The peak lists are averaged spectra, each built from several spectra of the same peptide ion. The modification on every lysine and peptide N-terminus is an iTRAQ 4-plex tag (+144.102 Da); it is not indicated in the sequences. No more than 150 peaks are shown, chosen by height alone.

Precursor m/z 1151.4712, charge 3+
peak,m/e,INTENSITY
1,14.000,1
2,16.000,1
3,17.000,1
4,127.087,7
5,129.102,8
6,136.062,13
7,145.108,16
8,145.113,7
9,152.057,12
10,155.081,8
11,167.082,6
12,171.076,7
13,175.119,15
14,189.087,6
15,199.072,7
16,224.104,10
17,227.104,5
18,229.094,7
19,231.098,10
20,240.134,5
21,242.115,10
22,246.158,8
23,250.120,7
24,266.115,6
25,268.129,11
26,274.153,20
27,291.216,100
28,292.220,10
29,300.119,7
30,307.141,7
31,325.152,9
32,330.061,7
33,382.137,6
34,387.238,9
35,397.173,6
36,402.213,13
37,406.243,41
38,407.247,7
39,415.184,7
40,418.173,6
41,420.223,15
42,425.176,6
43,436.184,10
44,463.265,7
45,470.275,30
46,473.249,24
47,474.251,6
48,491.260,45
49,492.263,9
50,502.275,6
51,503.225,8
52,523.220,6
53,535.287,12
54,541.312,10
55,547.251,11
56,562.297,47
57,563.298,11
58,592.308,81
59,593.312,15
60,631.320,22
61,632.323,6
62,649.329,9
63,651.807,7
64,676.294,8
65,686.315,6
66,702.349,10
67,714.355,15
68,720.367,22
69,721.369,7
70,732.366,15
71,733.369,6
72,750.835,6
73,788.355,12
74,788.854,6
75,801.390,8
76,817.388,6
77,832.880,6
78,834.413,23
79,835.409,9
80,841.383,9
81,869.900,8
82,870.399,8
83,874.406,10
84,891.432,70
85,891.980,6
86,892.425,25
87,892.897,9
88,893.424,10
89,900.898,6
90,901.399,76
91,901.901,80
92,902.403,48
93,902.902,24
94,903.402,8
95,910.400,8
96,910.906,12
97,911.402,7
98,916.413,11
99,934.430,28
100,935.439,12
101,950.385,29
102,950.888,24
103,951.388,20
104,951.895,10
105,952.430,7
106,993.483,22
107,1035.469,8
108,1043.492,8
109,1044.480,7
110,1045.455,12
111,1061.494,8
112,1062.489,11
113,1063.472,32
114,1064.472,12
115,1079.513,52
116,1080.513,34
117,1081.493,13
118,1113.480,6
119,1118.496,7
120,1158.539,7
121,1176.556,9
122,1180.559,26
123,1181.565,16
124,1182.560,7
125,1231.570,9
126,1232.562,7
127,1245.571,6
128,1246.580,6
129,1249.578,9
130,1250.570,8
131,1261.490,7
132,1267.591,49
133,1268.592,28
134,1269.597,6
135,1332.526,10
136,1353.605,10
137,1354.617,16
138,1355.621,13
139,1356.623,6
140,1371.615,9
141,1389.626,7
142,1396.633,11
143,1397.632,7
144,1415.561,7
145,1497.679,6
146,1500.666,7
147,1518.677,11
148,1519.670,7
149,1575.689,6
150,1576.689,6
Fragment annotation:
mz,ion
127.087,int. GP-CO
145.108,whole tag
155.081,int. GP
171.076,int. TS-H2O
189.087,int. TS
231.098,int. TE
291.216,y_1+
292.220,y_1+ isotope
402.213,b_3-H2O+
406.243,y_2+
407.247,y_2+ isotope
420.223,b_3+
463.265,a_4+
473.249,b_4-H2O+
474.251,b_4-H2O+ isotope
491.260,b_4+
492.263,b_4+ isotope
535.287,y_3+
562.297,b_5+
563.298,b_5+ isotope
592.308,y_4+
593.312,y_4+ isotope
631.320,b_6-H2O+
632.323,b_6-H2O+ isotope
649.329,b_6+
720.367,y_5+
721.369,y_5+ isotope
732.366,b_7-H2O+
733.369,b_7-H2O+ isotope
817.388,y_6-NH3+
834.413,y_6+
835.409,y_6+ isotope
874.406,y_7-NH3+
891.432,y_7+
892.425,y_7+ isotope
893.424,y_7+ 2nd isotope
934.430,b_9-H2O+
935.439,b_9-H2O+ isotope
952.430,b_9+
1061.494,y_9-H2O+
1062.489,y_9-NH3+
1063.472,b_10-H2O+
1064.472,b_10-H2O+ isotope
1079.513,y_9+
1080.513,y_9+ isotope
1176.556,b_11-H2O+
1180.559,y_10+
1181.565,y_10+ isotope
1182.560,y_10+ 2nd isotope
1249.578,y_11-H2O+
1250.570,y_11-H2O+ isotope
1267.591,y_11+
1268.592,y_11+ isotope
1269.597,y_11+ 2nd isotope
1396.633,y_12+
1397.632,y_12+ isotope
1497.679,y_13+
Top candidate: STSAASTSDEIS(+79.97)GSEGPS(+79.97)TESTSTGNQGEDK - very low, 30% or STSAASTSDEIS(+79.97)GS(+79.97)EGPSTESTSTGNQGEDK - very low, 15% or STSAASTSDEISGS(+79.97)EGPS(+79.97)TESTSTGNQGEDK - very low, 15% or STSAASTS(+79.97)DEISGSEGPS(+79.97)TESTSTGNQGEDK - very low, 10%
Too few site-determining ions to place the modification firmly.

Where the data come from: This sample is of Plasmodium falciparum origin. Fragmentation used: HCD.